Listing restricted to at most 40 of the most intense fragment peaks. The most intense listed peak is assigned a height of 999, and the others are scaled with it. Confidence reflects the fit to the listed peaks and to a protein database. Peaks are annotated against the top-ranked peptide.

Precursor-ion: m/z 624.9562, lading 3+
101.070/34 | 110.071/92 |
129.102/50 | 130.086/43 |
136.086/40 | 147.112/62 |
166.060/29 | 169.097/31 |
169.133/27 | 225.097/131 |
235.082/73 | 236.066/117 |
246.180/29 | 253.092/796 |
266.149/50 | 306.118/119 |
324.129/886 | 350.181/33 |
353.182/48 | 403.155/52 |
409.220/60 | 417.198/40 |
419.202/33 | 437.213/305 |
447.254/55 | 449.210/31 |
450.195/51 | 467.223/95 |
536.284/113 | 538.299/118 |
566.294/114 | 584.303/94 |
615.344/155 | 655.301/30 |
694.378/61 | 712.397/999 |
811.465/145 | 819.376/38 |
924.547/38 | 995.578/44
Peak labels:
- y1+, 147.11
- y1-H2O+, 129.10
- y1-NH3+, 130.09
- y8+, 819.38
- a1+, 101.07
- b7+, 655.30
Ranked matches:
1) QPASEAAAQAEGANAEETK (prob. 60%)
Probably mixed in: DHAIVPPASNVK, 2+, precursor 624.34. Ions: y2+ 246.18, b2+ 253.09, b3+ 324.13, b4+ 437.21, y4+ 447.25, b5+ 536.28, y6+ 615.34, y7+ 712.40, y8+ 811.47, y9+ 924.55

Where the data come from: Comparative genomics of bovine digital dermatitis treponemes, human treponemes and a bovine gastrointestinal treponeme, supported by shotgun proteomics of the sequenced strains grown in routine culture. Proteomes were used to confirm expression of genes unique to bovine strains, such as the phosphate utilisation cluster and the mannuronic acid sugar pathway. Sample conditions: material: cell pellet. Proteins were proteolysed with trypsin. Run on Q Exactive.